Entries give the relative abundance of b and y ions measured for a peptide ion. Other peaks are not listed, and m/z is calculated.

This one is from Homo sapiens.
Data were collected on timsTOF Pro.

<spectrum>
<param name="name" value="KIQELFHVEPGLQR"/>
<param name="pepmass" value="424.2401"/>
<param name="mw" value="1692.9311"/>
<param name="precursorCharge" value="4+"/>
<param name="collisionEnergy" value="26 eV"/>
<mzs>639.846 759.440 303.178 468.257 541.791 473.283 448.753 416.262 499.287 250.147 995.567 570.336 370.245 699.378 562.809 498.287 612.372 896.499 760.417</mzs>
<intensities>1000 838 779 721 624 604 591 578 571 455 455 448 422 409 396 364 344 292 221</intensities>
<label>"b11++" "b6" "y2" "y8++" "y9++" "y4" "b7++" "y3" "b4" "b4++" "b8" "y5" "b3" "y6" "b9++" "b8++" "b5" "b7" "b13++"</label>
</spectrum>

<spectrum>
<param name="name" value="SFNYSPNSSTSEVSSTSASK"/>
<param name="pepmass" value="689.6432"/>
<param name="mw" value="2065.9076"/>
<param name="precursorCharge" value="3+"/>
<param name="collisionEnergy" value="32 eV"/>
<mzs>235.108 349.151 580.294 667.326 512.214 734.842 234.145 766.394 1371.623 599.246 778.358 895.437 984.406 696.299 1172.485 1083.516 810.342 982.469</mzs>
<intensities>1000 872 800 704 584 520 512 472 424 416 400 400 360 352 336 240 200 152</intensities>
<label>"b2" "b3" "y6" "y7" "b4" "y15++" "y2" "y8" "y14" "b5" "y16++" "y9" "b9" "b6" "b11" "y11" "b7" "y10"</label>
</spectrum>

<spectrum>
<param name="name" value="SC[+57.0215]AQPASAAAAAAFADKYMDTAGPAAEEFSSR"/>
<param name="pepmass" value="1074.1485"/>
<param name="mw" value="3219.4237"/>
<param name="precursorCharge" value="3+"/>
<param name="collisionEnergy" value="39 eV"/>
<mzs>447.166 1260.079 702.288 319.107 1128.510 937.915 1046.968 248.070 615.255 1114.491 625.294 993.464 773.325 1085.980 1057.473 1224.560 825.374 1050.462 754.337 1050.485 544.218 1387.640 1451.669 1082.486</mzs>
<intensities>1000 475 380 300 283 269 246 236 215 215 209 209 199 195 185 185 175 172 162 155 151 151 118 61</intensities>
<label>"b4" "y25++" "b7" "b3" "b13" "y17++" "y19++" "b2" "b6" "b23++" "y5" "y9" "b8" "b22++" "b12" "y24++" "y7" "b21++" "y6" "y10" "b5" "y28++" "y29++" "y20++"</label>
</spectrum>

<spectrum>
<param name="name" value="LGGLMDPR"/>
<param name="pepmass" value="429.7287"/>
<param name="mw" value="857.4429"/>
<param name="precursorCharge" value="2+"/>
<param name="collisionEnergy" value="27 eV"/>
<mzs>272.172 745.366 518.239 688.345 631.323 341.218 472.259 228.134 387.199</mzs>
<intensities>1000 992 281 214 179 139 135 118 89</intensities>
<label>"y2" "y7" "y4" "y6" "y5" "b4" "b5" "b3" "y3"</label>
</spectrum>

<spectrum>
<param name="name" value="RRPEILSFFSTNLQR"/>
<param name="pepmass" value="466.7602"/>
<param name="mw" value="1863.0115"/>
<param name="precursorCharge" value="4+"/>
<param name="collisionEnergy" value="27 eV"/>
<mzs>530.305 270.156 416.262 383.240 303.178 718.384 724.886 426.756 500.290 539.305 765.473 631.352 573.825 617.341 852.505 667.864 999.573 865.453 433.230</mzs>
<intensities>1000 831 714 587 545 519 502 492 487 481 344 339 307 291 249 228 180 138 132</intensities>
<label>"y4" "b4++" "y3" "b6++" "y2" "y6" "b12++" "b7++" "b8++" "b4" "b6" "y5" "b9++" "b10++" "b7" "b11++" "b8" "y7" "y7++"</label>
</spectrum>

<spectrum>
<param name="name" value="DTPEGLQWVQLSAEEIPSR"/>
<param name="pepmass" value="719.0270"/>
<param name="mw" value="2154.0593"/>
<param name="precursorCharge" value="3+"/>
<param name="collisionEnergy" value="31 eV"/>
<mzs>730.373 888.442 801.410 472.288 444.725 613.283 1001.526 359.204 741.341 217.082 601.330 1129.585 970.000 771.899 401.209 1154.548 500.199 443.177 927.421 501.267 365.690 1267.632 301.169 921.473 707.870 314.135 828.441 262.151 1026.489 614.830 565.296 1414.733 1228.653</mzs>
<intensities>1000 711 637 573 408 401 398 361 335 328 308 298 260 241 222 212 196 152 148 144 141 129 110 110 104 96 94 93 90 73 55 44 39</intensities>
<label>"y6" "y8" "y7" "y4" "y8++" "b6" "y9" "y3" "b7" "b2" "y5" "y10" "y17++" "y13++" "y7++" "b10" "b5" "b4" "b8" "y9++" "y6++" "b11" "y5++" "y16++" "y12++" "b3" "y14++" "y2" "b9" "y11++" "y10++" "y12" "y11"</label>
</spectrum>

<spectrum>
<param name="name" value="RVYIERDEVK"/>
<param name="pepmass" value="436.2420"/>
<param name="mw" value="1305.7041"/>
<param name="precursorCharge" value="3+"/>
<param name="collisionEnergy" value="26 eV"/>
<mzs>531.272 466.751 526.275 532.324 580.807 409.238 661.367 419.240</mzs>
<intensities>1000 376 345 333 322 318 291 178</intensities>
<label>"b8++" "b7++" "y8++" "b4" "b9++" "b6++" "b5" "b3"</label>
</spectrum>

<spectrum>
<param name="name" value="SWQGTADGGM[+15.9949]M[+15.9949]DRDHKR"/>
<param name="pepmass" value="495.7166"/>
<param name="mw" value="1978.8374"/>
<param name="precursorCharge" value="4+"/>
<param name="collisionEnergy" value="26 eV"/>
<mzs>710.806 440.273 675.288 617.774 555.300 459.199 761.330</mzs>
<intensities>1000 860 860 826 732 721 640</intensities>
<label>"y12++" "y3" "y11++" "y10++" "y4" "b4" "y13++"</label>
</spectrum>

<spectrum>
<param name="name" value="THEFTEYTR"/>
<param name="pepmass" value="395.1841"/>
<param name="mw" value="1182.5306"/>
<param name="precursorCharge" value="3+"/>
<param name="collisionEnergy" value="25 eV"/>
<mzs>439.230 368.156 568.273 276.167 669.320 473.219 515.225 745.315 239.114 616.273</mzs>
<intensities>1000 536 346 338 269 236 210 190 51 49</intensities>
<label>"y3" "b3" "y4" "y2" "y5" "y7++" "b4" "b6" "b2" "b5"</label>
</spectrum>

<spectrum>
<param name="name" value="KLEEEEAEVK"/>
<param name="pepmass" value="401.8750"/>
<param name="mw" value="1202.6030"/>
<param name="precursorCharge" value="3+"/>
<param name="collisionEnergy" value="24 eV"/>
<mzs>446.261 575.304 375.224 246.181 371.229 758.357 704.346 500.271 417.198 629.314 242.186</mzs>
<intensities>1000 978 887 594 542 489 436 346 338 331 248</intensities>
<label>"y4" "y5" "y3" "y2" "b3" "b6" "y6" "b4" "y7++" "b5" "b2"</label>
</spectrum>

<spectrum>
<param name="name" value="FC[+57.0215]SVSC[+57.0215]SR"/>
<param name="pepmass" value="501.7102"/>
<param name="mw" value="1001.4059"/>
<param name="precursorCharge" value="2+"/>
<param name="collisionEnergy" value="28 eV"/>
<mzs>509.214 695.314 308.106 494.207 608.282 395.138 855.345</mzs>
<intensities>1000 792 750 725 725 350 350</intensities>
<label>"y4" "y6" "b2" "b4" "y5" "b3" "y7"</label>
</spectrum>

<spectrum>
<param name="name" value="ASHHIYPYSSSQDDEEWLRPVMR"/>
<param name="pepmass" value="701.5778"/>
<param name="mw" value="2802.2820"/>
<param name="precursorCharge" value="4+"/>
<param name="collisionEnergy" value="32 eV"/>
<mzs>355.174 528.749 485.233 403.701 665.832 329.694 917.923 433.194 709.342 723.346 874.407 999.455 1073.461 830.891 405.228 502.281 608.319 969.458 546.278 1047.981 787.375</mzs>
<intensities>1000 607 528 509 490 449 449 404 362 336 309 302 287 279 257 253 223 193 151 117 38</intensities>
<label>"b6++" "b9++" "b8++" "b7++" "y10++" "y5++" "y15++" "b4" "b6" "y11++" "y14++" "y16++" "b18++" "y13++" "y3" "y4" "y9++" "b8" "b5" "y17++" "y12++"</label>
</spectrum>

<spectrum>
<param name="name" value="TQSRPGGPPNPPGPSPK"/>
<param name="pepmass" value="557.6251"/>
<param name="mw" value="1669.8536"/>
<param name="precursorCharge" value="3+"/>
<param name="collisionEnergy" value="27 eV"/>
<mzs>679.377 428.250 721.381 890.473 391.201 439.728 684.342 342.675 340.192 244.166 992.491 785.410 545.275 496.749 582.325 494.267 473.247 331.198 793.420 987.526 485.272</mzs>
<intensities>1000 636 573 565 485 477 444 439 423 414 410 397 393 376 364 335 322 268 193 163 113</intensities>
<label>"y7" "y4" "y15++" "y9" "b8++" "b9++" "b7" "b7++" "y7++" "y2" "b10" "y16++" "b11++" "b10++" "y6" "y10++" "b4" "y3" "y8" "y10" "y5"</label>
</spectrum>